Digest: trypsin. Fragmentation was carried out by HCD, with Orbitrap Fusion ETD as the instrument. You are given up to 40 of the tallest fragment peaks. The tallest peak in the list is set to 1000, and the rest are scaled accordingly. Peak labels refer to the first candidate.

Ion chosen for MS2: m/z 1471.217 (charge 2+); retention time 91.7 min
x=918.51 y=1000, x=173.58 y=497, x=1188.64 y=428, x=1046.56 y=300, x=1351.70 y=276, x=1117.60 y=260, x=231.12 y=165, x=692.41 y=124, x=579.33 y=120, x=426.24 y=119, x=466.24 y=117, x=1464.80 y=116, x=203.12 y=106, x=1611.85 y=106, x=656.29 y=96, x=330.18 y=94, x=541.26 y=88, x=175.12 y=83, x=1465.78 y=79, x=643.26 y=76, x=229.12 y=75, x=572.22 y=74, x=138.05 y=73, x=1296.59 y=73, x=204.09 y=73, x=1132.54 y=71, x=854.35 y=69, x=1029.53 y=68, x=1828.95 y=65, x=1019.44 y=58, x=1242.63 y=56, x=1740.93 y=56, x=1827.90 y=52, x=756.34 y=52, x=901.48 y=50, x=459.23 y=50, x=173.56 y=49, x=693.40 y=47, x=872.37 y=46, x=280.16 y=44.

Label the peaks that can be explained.
175.12 (y1) | 466.24 (y3) | 579.33 (y4) | 692.41 (y5) | 918.51 (y7) | 1046.56 (y8) | 1117.60 (y9) | 1188.64 (y10) | 1351.70 (y11) | 1464.80 (y12) | 1611.85 (y13) | 231.12 (b2) | 330.18 (b3) | 459.23 (b4) | 901.48 (y7-NH3) | 1029.53 (y8-NH3) | 203.12 (a2) | 229.12 (int. VE) | 426.24 (int. PSLQ) | 541.26 (int. PSLQD) | 656.29 (int. PSLQDD)

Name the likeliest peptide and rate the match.
MVVEPSLQDDSEFLYAAQPELLQYR, probability 99%